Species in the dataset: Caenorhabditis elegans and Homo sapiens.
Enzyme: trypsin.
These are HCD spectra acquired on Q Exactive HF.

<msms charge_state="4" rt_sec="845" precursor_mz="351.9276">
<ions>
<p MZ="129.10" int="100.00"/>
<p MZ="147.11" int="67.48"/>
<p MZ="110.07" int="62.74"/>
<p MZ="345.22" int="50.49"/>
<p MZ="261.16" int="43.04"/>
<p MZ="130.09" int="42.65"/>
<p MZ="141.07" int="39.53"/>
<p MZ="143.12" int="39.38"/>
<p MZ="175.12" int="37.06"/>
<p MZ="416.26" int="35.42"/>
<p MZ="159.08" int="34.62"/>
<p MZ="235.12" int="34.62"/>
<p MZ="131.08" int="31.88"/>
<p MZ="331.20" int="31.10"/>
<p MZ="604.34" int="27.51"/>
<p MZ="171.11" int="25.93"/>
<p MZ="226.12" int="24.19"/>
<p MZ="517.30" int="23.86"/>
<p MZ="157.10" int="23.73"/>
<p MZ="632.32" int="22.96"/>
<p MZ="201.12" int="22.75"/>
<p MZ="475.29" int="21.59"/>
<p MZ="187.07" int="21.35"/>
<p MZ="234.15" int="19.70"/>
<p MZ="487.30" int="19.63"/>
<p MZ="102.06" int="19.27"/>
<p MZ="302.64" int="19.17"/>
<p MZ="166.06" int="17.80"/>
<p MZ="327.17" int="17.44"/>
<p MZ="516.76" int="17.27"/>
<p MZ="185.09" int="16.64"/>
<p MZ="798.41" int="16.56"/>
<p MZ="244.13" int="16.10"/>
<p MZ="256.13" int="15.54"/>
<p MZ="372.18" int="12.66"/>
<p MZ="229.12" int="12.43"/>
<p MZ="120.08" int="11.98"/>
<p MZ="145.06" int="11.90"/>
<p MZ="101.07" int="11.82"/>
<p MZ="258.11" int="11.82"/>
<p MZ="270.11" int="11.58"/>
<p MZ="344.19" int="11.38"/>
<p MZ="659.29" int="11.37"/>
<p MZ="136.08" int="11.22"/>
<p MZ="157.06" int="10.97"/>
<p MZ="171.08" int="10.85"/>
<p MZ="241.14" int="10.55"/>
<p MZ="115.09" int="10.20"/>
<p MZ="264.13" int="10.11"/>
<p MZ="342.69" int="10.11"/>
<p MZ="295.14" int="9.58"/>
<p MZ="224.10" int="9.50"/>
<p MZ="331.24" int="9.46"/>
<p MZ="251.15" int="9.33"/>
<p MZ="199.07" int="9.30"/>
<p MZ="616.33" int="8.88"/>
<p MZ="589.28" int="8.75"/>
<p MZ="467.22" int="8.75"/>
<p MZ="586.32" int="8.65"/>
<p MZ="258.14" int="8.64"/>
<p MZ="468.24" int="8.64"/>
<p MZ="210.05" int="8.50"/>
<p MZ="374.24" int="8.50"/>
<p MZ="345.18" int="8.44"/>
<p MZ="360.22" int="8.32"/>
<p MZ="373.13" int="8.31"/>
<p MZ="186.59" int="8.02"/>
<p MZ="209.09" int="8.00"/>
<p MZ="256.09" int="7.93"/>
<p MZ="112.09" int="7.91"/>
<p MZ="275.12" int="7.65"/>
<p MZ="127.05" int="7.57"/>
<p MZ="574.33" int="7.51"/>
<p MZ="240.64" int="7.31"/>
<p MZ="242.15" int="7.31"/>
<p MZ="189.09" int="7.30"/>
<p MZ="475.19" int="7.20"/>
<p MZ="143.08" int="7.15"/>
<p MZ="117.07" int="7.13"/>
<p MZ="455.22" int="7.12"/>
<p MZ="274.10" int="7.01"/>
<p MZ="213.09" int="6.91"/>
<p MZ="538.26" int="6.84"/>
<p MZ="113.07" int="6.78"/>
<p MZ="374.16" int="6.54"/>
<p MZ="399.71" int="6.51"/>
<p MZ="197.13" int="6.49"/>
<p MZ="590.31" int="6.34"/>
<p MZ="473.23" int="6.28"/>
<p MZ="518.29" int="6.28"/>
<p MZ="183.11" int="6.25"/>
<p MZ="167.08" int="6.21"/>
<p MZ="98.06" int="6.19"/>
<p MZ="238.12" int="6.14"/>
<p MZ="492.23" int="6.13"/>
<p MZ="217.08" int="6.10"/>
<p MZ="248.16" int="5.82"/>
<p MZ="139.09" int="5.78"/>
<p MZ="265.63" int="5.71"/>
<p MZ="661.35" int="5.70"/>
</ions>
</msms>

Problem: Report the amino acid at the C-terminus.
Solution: The residue is lysine (K).

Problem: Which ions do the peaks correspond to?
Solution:
147.11,y1
261.16,y2
131.08,y2²⁺
374.24,y3
590.31,y5
661.35,y6
798.41,y7
399.71,y7²⁺
468.24,y8²⁺
516.76,y9²⁺
171.11,b2
258.14,b3
129.10,y1-H2O
130.09,y1-NH3
244.13,y2-NH3
589.28,b6-H2O
295.14,b6-H2O²⁺
143.12,a2
256.09,internal ASD-H2O
274.10,internal ASD
372.18,internal PHH
659.29,internal PHHASE
102.06,E immonium
110.07,H immonium

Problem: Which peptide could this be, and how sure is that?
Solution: {"VASDPHHASEINK": 0.99}

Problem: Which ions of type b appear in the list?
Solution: b2 and b3.